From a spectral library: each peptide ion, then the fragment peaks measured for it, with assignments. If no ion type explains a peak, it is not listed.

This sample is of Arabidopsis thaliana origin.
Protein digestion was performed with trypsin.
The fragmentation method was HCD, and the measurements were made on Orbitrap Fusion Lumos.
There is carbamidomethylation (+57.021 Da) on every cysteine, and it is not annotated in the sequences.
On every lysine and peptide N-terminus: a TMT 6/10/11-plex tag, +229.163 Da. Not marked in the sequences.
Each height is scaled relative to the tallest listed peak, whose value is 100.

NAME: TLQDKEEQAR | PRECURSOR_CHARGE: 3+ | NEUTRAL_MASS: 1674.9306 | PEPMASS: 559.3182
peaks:
112.087: 7 (immonium R-NH3);
158.093: 14 (y_1-NH3+);
175.119: 85 (y_1+);
229.130: 8 (y_2-NH3+);
230.170: 100 (tag ion);
246.156: 11 (y_2+);
303.223: 10 (a_1+);
331.218: 39 (b_1+);
357.188: 8 (y_3-NH3+);
374.215: 26 (y_3+);
416.308: 10 (a_2+);
444.303: 35 (b_2+);
495.283: 77 (y_6++);
503.258: 16 (y_4+);
522.828: 25 (b_5++);
553.313: 21 (precursor-H2O+++);
572.358: 8 (b_3+);
587.349: 34 (b_6++);
616.826: 16 (y_8++);
643.362: 9 (b_7-NH3++);
651.871: 54 (b_7++);
673.368: 24 (y_9++);
687.387: 47 (b_4+);
715.899: 40 (b_8++)
Confidence: high

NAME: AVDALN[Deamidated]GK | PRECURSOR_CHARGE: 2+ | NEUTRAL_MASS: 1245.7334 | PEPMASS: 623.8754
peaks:
230.171: 87 (tag ion);
273.213: 14 (a_1+);
301.208: 40 (b_1+);
372.282: 11 (a_2+);
376.277: 22 (y_1+);
400.276: 22 (b_2+);
433.298: 100 (y_2+);
515.304: 68 (b_3+);
548.325: 21 (y_3+);
586.341: 21 (b_4+);
614.874: 8 (precursor-H2O++);
643.395: 2 (y_4-H2O+);
661.409: 12 (y_4+);
671.434: 3 (a_5+);
699.424: 15 (b_5+);
732.447: 51 (y_5+);
814.451: 66 (b_6+);
847.473: 28 (y_6+);
871.469: 3 (b_7+);
946.542: 19 (y_7+)
Confidence: high